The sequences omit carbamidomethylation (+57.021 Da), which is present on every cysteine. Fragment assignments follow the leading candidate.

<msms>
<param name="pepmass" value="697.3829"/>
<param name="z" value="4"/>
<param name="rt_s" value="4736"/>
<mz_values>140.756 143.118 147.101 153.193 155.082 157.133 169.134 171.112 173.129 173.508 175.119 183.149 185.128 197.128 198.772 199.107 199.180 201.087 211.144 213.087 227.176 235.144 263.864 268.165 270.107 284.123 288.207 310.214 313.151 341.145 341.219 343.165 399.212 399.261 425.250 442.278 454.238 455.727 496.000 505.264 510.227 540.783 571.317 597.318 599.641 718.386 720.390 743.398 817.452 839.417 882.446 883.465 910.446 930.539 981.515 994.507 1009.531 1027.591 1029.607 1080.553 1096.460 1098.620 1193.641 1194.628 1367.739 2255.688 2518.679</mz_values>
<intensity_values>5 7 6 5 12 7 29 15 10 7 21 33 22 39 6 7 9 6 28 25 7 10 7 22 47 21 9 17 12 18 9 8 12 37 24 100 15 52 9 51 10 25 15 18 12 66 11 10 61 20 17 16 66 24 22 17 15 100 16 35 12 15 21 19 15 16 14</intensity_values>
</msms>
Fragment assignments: 143.118: internal-AV-CO, 155.082: internal-GP, 157.133: internal-AL-CO, 171.112: internal-AV, 175.119: y1, 183.149: internal-PI-CO, 185.128: internal-AL, 199.107: internal-PT, 199.180: internal-LL-CO, 211.144: internal-PI, 213.087: internal-PD, 227.176: internal-LL, 268.165: internal-IGP, 270.107: internal-GPD, 284.123: internal-PDA, 288.207: y2, 310.214: internal-PIV, 313.151: internal-PTGG, 341.145: internal-GPDA, 399.212: b4, 425.250: y4-NH3, 442.278: y4, 455.727: b11++, 505.264: b12++, 540.783: b13++, 571.317: y5, 597.318: b6, 718.386: y6, 817.452: y7, 839.417: b10, 910.446: b11, 930.539: y8, 1009.531: b12, 1027.591: y9, 1029.607: y21-H2O++, 1080.553: b13, 1098.620: y10, 1193.641: b14, 1367.739: y13
Putative peptide: GNARPTGGAGAVALLIGPDAPIVFEPGLR (confidence 90%)
PTMs: none
Formula: C125H204N36O36
Theoretical neutral mass: 2785.5239 Da
Bonds covered: 17 of 28
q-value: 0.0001
Taxon: Madurella mycetomatis
Neutral mass: 2785.502 Da

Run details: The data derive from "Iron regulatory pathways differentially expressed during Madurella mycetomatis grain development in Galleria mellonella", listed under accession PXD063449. The sample is from Madurella mycetomatis. Conditions of this sample: strain: MM55; material: mycelia; treatment: iron limitation; time: 7 days; medium: iron-deplete yeast nitrogen base with glucose and glutamine, pH 6.5; extract: SDS lysate, FASP tryptic digest. Proteins were cut into peptides with trypsin. Instrument: Q Exactive; fragmentation: HCD.